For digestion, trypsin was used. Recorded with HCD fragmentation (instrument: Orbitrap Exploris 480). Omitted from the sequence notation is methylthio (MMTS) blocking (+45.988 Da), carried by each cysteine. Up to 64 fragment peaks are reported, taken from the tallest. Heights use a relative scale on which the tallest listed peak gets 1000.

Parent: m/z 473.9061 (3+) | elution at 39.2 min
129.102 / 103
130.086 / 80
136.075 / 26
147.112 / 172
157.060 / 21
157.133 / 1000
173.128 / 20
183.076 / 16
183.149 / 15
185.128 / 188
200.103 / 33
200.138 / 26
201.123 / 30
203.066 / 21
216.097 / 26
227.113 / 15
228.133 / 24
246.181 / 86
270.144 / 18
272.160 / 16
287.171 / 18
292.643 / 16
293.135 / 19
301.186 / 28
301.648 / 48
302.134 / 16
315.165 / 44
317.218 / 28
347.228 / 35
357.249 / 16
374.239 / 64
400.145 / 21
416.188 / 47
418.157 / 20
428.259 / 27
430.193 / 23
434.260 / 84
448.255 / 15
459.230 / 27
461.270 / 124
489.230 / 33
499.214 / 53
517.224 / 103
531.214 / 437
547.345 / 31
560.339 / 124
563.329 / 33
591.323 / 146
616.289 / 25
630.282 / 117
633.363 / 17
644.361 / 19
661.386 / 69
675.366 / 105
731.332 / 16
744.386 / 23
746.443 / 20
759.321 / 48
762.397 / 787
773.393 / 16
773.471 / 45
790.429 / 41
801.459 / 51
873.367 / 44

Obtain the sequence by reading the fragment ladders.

The precursor has m/z 473.9061 and charge 3+, which gives a neutral mass of 1418.696 Da.

y-ion ladder, read starting at the C-terminus, from H2O plus a proton (19.018):
y1 147.112: +128.094 = K
y2 246.181: +99.069 = V
y3 347.228: +101.047 = T
y4 434.260: +87.032 = S
y5 547.345: +113.085 = L/I
y6 661.386: +114.041 = N
y7 790.429: +129.043 = E
Gap between the last y ion and the whole peptide (MH+): 629.27 = an unassigned stretch

b series, read from the N-terminus, beginning at a proton (1.007):
b 416.188: +415.181 = an unassigned stretch
b 531.214: +115.026 = D
b 630.282: +99.068 = V
b 759.321: +129.039 = E
b 873.367: +114.046 = N

Reading, N- to C-terminus: [415.181]DVENLSTVK (unresolved stretches are given as masses). Leu and Ile weigh the same, so both are written L.

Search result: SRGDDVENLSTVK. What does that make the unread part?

SRGD accounts for the 415.181 gap (calc. 415.182).
Peptide mass: 1418.700 Da (calculated).

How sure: 99%
Fragment matches:
ion	m/z
y1-H2O	129.102
y1-NH3	130.086
y1	147.112
b2-NH3	227.113
y2	246.181
internal-NLS	315.165
y3	347.228
b4	416.188
y4	434.260
b5	531.214
y5	547.345
b6	630.282
y6-NH3	644.361
y6	661.386
a7	731.332
b7	759.321
y7	790.429
b8	873.367